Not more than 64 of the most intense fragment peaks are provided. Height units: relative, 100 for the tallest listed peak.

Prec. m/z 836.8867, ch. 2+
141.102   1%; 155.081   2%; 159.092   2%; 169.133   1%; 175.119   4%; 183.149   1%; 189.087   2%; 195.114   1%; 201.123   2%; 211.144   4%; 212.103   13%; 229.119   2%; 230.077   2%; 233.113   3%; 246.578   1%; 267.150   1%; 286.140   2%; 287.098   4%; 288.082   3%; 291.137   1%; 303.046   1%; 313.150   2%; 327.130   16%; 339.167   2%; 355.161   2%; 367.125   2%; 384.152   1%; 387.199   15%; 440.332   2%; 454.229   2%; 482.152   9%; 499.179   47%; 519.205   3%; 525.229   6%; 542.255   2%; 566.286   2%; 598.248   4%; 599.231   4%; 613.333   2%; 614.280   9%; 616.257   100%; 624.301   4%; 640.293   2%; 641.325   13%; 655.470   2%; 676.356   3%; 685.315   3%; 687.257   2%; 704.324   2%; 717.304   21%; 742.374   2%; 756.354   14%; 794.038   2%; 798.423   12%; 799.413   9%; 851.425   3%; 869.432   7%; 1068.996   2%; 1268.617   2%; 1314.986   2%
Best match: AALGDNVDISTPNDGDV (prob. 99%)
Modifications: none
Error: +0.0 ppm
Share of listed intensity explained: 72%
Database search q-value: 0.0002
Neutral mass: 1671.759 Da
Order taken from the database: A1-N6, D14-G15, D16-V17
Assignments:
* 189.09 = int(ST)
* 201.12 = int(IS)
* 212.10 = int(PN)
* 229.12 = int(DI)
* 230.08 = int(DN)
* 233.11 = y2
* 286.14 = int(LGD)
* 287.10 = int(GDN)
* 288.08 = int(DGD)
* 313.15 = int(TPN)
* 327.13 = int(PND)
* 384.15 = int(PNDG)
* 499.18 = int(PNDGD)
* 519.21 = y5
* 525.23 = b6-NH3
* 542.26 = b6
* 598.25 = y6-H2O
* 599.23 = y6-NH3
* 613.33 = a7
* 616.26 = y6
* 624.30 = b7-NH3
* 641.33 = b7
* 717.30 = y7
* 756.35 = b8
* 851.43 = b9-H2O
* 869.43 = b9
* 1268.62 = b13

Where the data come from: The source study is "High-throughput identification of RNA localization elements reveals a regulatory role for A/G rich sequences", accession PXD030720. The sample was obtained from Mus musculus. Recorded for this sample: material: RNA pull-down eluate from differentiated neuronal cell lysate; extract: desthiobiotinylated RNA affinity purification. Proteins were proteolysed with trypsin. The data come from Q Exactive HF. Where isotope peaks gave a fragment's charge, it was converted to its singly charged m/z.